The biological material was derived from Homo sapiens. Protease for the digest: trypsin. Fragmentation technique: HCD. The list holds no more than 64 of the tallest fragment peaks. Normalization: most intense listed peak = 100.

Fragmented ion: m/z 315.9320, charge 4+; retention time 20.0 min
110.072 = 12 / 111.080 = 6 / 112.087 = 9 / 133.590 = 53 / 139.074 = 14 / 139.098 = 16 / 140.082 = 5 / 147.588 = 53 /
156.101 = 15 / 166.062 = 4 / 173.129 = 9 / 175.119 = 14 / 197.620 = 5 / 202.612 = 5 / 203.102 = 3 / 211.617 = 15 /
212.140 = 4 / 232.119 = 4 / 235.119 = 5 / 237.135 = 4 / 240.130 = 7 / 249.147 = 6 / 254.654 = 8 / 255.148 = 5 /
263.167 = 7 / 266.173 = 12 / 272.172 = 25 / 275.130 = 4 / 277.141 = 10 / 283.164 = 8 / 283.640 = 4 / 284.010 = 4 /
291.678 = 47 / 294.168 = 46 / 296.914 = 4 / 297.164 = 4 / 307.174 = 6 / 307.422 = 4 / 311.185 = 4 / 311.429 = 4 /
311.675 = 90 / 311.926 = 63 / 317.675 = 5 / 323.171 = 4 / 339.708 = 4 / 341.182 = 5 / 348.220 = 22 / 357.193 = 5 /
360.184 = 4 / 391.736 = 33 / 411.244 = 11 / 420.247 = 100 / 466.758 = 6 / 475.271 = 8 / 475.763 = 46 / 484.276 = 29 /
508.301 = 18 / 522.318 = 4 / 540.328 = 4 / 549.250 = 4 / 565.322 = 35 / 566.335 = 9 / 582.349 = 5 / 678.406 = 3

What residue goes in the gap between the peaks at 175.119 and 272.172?
The gap is 97.053, which matches proline (P), residue mass 97.053.

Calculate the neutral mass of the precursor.
1259.699 Da = 4 × (m/z − 1.00728).

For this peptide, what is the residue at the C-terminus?
Arginine [R].

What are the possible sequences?
RHQGSLGPRPR, 99%

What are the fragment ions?
mz,ion
175.119,y1 +R
272.172,y2 +P
263.167,y4++ +PR
582.349,y5 +G
291.678,y5++
348.220,y6++ +L
391.736,y7++ +S
420.247,y8++ +G
484.276,y9++ +Q
294.168,b2 +RH
147.588,b2++
211.617,b3++ +Q
240.130,b4++ +G
283.640,b5++ +S
255.148,y2-NH3
411.244,y3-NH3
508.301,y4-NH3
254.654,y4-NH3++
565.322,y5-NH3
283.164,y5-NH3++
678.406,y6-NH3
339.708,y6-NH3++
475.271,y9-H2O++
475.763,y9-NH3++
277.141,b2-NH3
139.074,b2-NH3++
202.612,b3-H2O++
203.102,b3-NH3++
549.250,b5-NH3
275.130,b5-NH3++
360.184,b7-NH3++
266.173,a2
311.429,parent-H2O++++
311.675,parent-NH3++++
311.185,int GPR
110.072,Imm-H
112.087,Imm-R-NH3
311.926,parent-NH3++++ M+1

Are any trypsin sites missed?
Count: 1. Location: after R1.

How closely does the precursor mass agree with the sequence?
Calculated m/z 315.9313 implies an error of +2.3 ppm.

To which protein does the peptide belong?
Prostacyclin receptor (PTGIR, P43119), residues 219 to 229.

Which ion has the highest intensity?
m/z 420.247 is due to y8++, that is, the last 8 residues (GSLGPRPR), charge 2+.